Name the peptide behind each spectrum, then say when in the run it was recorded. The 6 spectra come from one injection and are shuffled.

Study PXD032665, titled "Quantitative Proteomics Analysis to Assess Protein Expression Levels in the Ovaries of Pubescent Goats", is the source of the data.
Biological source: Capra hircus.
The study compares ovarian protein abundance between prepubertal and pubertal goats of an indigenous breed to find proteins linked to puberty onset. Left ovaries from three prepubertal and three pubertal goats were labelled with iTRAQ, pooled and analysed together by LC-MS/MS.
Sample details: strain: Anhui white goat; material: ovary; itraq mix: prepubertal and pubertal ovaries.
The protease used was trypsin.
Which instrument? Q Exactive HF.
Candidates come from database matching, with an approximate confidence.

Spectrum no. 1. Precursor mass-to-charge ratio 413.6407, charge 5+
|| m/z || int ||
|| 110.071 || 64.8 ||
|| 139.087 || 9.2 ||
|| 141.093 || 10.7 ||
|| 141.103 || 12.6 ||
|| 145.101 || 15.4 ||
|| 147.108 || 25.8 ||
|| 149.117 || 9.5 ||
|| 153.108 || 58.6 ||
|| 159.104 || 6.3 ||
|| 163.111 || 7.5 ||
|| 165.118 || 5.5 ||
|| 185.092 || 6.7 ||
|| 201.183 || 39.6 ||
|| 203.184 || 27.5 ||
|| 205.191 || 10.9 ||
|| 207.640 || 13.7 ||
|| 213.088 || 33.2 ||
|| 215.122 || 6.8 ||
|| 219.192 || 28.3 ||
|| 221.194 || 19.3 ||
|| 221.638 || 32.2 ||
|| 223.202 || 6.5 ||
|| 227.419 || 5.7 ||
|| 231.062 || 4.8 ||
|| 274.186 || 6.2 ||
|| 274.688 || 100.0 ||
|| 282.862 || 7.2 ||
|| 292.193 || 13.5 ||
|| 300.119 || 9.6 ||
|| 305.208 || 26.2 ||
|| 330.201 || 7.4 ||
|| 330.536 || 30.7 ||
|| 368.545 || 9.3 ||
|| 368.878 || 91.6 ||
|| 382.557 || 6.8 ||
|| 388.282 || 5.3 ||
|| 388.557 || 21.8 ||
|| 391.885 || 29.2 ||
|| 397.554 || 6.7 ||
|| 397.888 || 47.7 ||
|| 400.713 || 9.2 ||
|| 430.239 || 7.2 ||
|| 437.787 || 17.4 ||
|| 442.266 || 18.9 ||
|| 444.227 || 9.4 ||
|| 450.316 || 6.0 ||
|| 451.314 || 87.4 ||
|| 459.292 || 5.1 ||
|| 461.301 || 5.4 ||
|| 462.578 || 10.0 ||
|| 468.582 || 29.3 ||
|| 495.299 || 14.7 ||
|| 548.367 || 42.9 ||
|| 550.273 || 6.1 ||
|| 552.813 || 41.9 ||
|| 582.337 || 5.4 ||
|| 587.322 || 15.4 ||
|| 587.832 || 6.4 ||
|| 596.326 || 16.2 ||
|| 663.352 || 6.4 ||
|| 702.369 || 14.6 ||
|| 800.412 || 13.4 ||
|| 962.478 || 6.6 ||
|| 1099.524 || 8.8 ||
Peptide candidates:
1. [+304.2054]-HK[+304.2054]DDSPDLPK[+304.2054] (99%)
Peaks accounted for:
110.071 → immonium H
185.092 → internal-SP
213.088 → internal-PD
221.638 → b1++
231.062 → internal-DD
274.688 → y2++
292.193 → b2+++
300.119 → internal-DSP
305.208 → intact tag
330.536 → b3+++
368.878 → b4+++
397.888 → b5+++
430.239 → b6+++
437.787 → b2++
442.266 → b1
451.314 → y1
468.582 → b7+++
495.299 → b3++
548.367 → y2
552.813 → b4++
587.322 → b5-H2O++
596.326 → b5++
702.369 → b7++
Retention time: 24.6 min

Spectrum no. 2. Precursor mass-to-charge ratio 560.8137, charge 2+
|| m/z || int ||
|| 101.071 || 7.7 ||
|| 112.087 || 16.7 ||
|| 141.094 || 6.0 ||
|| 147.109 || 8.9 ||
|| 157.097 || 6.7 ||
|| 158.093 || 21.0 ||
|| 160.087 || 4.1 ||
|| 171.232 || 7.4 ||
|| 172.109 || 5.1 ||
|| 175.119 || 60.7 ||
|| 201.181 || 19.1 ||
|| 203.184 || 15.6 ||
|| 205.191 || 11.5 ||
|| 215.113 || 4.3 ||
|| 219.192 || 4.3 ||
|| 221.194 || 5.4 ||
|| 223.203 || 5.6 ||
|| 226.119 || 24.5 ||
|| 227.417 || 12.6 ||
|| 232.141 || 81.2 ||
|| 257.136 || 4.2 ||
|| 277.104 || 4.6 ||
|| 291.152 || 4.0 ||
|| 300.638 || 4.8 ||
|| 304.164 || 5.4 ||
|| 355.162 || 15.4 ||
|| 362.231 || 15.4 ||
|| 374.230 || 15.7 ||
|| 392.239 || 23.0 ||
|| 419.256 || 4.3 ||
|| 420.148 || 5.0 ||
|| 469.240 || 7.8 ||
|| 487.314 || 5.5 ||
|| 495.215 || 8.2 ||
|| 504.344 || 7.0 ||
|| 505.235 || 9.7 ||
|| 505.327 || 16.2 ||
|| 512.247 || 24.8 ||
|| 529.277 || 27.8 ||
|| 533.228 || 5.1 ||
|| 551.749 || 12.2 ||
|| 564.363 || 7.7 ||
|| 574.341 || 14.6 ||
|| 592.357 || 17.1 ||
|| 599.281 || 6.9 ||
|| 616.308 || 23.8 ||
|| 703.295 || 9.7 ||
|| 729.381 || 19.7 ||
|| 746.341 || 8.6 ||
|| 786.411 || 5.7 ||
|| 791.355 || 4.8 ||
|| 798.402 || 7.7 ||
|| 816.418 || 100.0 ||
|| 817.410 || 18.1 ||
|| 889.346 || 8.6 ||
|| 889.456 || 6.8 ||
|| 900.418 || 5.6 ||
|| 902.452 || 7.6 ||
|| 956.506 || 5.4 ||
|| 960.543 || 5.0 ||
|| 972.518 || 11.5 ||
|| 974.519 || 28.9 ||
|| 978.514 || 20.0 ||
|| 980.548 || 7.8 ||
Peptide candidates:
1. [+304.2054]-SLSPQER (95%)
Peaks accounted for:
101.071 → immonium Q
112.087 → immonium R-NH3
158.093 → y1-NH3
175.119 → y1
304.164 → y2
355.162 → internal-PQE
392.239 → b1
487.314 → b2-H2O
505.327 → b2
512.247 → y4-NH3
529.277 → y4
564.363 → a3
574.341 → b3-H2O
592.357 → b3
599.281 → y5-NH3
616.308 → y5
729.381 → y6
Retention time: 21.8 min

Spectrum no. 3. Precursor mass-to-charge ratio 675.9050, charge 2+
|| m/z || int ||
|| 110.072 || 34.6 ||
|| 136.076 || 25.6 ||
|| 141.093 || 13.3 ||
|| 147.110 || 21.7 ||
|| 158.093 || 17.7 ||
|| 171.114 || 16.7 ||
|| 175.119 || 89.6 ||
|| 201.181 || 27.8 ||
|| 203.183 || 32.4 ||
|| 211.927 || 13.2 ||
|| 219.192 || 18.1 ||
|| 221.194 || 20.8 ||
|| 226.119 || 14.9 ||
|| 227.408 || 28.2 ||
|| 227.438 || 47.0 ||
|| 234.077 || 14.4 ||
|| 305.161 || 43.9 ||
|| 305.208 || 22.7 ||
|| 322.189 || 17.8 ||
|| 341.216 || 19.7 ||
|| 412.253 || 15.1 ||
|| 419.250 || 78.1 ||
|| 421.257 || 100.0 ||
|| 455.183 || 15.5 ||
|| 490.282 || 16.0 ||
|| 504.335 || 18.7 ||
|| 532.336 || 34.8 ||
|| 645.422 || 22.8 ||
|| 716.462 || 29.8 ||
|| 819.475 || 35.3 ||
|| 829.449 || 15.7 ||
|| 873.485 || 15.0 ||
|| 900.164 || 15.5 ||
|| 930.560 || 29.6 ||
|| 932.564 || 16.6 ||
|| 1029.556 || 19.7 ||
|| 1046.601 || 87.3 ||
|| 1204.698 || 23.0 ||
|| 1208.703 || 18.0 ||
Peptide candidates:
1. [+304.2054]-NLLAVDVFR (99%)
Peaks accounted for:
158.093 → y1-NH3
171.114 → internal-AV
175.119 → y1
305.161 → y2-NH3
322.189 → y2
419.250 → b1
421.257 → y3
504.335 → a2
532.336 → b2
645.422 → b3
716.462 → b4
819.475 → y7
930.560 → b6
932.564 → y8
Retention time: 52.2 min

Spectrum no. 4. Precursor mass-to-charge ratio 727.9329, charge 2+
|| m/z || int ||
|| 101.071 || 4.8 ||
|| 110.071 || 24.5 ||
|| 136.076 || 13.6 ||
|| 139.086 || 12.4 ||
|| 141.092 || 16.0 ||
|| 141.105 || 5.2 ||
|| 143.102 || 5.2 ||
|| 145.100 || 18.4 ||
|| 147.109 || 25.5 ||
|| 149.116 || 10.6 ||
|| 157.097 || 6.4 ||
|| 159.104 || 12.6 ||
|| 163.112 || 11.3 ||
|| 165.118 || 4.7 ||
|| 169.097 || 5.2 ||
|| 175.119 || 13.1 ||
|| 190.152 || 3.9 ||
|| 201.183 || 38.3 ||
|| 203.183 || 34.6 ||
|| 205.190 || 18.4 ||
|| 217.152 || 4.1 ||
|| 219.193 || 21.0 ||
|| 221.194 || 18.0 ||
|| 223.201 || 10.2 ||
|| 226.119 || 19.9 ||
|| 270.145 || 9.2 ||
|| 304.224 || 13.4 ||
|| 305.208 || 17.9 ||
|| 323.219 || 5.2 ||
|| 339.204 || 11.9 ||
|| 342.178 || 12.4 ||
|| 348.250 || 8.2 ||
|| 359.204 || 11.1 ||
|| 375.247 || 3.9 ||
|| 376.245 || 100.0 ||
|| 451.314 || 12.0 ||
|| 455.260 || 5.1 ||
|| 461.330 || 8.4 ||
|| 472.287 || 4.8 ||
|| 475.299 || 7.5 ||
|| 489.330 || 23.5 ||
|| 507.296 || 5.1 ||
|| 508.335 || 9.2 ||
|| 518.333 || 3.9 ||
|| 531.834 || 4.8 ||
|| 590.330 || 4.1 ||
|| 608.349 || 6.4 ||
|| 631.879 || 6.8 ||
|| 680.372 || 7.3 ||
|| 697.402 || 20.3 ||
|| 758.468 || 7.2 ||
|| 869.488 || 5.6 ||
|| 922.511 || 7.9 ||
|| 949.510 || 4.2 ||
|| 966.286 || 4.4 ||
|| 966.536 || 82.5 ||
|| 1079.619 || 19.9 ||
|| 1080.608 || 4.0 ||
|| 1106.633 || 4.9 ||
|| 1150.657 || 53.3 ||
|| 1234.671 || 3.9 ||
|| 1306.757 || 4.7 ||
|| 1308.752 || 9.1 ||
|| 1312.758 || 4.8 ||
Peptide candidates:
1. [+304.2054]-ALPATPQLPSR (99%)
Peaks accounted for:
101.071 → immonium Q
175.119 → y1
270.145 → internal-PAT
339.204 → internal-PQL
342.178 → y3-NH3
348.250 → a1
359.204 → y3
376.245 → b1
455.260 → y4-NH3
461.330 → a2
472.287 → y4
489.330 → b2
680.372 → y6-NH3
697.402 → y6
758.468 → b5
869.488 → y8
949.510 → y9-NH3
966.536 → y9
1079.619 → y10
Retention time: 38.2 min

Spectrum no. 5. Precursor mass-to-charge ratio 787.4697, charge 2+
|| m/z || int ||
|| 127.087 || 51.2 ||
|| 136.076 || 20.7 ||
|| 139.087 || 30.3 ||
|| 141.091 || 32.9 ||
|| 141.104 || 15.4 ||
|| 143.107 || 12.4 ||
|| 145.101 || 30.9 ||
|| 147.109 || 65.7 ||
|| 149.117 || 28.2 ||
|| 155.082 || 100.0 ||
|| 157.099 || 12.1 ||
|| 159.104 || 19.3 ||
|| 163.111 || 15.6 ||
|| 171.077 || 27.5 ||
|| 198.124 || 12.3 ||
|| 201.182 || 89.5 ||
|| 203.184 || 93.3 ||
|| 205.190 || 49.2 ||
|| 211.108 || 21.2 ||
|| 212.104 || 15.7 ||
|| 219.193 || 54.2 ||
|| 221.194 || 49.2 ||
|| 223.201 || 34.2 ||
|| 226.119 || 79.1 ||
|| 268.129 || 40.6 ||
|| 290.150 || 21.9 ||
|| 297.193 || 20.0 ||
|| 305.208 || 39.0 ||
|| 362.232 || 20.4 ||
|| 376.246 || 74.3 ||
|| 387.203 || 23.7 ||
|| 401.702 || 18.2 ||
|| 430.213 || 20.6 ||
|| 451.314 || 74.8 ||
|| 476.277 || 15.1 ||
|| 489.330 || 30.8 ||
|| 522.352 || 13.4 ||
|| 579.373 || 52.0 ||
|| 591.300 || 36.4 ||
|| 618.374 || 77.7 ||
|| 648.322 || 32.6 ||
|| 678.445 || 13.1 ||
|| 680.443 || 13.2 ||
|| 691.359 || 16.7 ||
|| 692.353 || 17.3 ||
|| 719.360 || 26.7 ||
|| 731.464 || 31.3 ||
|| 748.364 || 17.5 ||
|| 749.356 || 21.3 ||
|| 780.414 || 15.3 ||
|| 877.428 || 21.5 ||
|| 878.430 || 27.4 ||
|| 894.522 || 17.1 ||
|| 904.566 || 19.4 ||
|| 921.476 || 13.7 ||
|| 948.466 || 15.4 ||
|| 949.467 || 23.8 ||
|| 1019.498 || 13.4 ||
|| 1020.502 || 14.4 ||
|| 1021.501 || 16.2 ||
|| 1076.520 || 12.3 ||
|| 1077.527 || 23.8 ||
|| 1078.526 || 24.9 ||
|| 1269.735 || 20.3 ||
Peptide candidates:
1. [+304.2054]-ALEIYQTK[+304.2054] (95%)
Peaks accounted for:
136.076 → immonium Y
305.208 → intact tag
376.246 → b1
451.314 → y1
489.330 → b2
618.374 → b3
731.464 → b4
894.522 → b5
Retention time: 38.9 min

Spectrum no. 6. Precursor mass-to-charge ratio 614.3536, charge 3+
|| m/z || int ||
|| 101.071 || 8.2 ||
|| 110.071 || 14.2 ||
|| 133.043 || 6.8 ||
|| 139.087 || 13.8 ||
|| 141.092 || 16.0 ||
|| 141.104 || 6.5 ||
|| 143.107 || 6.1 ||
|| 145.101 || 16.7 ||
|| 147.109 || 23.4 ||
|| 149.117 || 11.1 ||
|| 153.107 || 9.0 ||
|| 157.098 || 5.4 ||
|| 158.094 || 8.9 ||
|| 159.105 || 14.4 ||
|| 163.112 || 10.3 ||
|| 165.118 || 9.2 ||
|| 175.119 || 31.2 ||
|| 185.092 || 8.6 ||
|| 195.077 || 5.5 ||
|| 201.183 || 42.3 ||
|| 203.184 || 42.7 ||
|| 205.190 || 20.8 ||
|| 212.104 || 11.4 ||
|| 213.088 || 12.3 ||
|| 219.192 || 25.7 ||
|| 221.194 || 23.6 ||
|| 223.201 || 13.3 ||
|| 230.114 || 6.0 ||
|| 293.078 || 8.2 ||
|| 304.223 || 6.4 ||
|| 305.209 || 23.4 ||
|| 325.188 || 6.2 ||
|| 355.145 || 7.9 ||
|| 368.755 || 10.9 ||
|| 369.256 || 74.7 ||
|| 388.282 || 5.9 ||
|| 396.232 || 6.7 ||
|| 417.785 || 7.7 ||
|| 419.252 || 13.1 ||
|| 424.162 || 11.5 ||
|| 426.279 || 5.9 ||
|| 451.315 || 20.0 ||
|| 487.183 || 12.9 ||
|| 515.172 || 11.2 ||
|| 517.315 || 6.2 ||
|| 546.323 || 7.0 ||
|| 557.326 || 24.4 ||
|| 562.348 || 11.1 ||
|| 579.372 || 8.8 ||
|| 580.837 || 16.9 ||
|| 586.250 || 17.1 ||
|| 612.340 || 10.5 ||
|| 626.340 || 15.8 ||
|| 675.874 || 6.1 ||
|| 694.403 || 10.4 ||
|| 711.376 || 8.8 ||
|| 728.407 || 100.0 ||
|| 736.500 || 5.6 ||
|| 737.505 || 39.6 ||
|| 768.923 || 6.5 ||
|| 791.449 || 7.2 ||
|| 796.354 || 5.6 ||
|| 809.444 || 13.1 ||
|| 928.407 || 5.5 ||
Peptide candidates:
1. [+304.2054]-NK[+304.2054]FDPNLTQR (95%)
Peaks accounted for:
101.071 → immonium Q
158.094 → y1-NH3
175.119 → y1
325.188 → internal-PNL
419.252 → b1
426.279 → b2++
517.315 → y4
557.326 → b4++
711.376 → y6-NH3
728.407 → y6
Retention time: 30.8 min